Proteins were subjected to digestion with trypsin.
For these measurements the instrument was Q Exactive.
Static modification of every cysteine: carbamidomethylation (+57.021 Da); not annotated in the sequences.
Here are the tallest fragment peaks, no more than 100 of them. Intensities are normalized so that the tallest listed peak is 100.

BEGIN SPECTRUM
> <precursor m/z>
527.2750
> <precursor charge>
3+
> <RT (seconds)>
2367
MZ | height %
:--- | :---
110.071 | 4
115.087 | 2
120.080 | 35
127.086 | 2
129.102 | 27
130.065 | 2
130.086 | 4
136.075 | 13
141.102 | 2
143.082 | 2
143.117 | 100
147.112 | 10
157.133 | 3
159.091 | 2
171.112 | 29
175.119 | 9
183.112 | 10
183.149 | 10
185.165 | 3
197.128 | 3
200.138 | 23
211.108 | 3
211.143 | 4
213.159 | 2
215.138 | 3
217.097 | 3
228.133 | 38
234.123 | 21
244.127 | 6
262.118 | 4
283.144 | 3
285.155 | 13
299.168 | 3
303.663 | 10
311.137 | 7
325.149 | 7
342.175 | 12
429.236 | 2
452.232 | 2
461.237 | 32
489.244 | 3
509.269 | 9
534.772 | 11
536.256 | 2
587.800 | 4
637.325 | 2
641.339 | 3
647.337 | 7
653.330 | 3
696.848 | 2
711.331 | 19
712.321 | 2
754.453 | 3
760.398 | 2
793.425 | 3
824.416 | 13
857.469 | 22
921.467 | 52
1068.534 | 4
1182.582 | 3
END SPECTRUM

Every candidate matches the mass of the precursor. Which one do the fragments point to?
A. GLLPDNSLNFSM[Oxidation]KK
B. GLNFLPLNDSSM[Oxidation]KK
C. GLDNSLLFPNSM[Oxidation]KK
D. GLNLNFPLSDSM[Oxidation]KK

Select D (GLNLNFPLSDSM[Oxidation]KK). b and y ions matched in the spectrum: 3 for A, 5 for B, 3 for C and 11 for D.

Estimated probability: 0.99
Assigned peaks:
immonium F	120.08
y1-H2O	129.10
y1-NH3	130.09
a2	143.12
y1	147.11
b2	171.11
PL-CO internal	183.15
LN-CO internal	200.14
PL internal	211.14
LN internal	228.13
NF-CO internal	234.12
NF internal	262.12
b3	285.16
NLN internal	342.18
y8-CH4SO++	429.24
y8-H2O++	452.23
y8++	461.24
NLNF internal	489.24
y4	509.27
y9++	534.77
b6-H2O	641.34
y6-CH4SO	647.34
y12-NH3++	696.85
y6	711.33
y7	824.42
y8-CH4SO	857.47
y8	921.47
y9	1068.53
y10	1182.58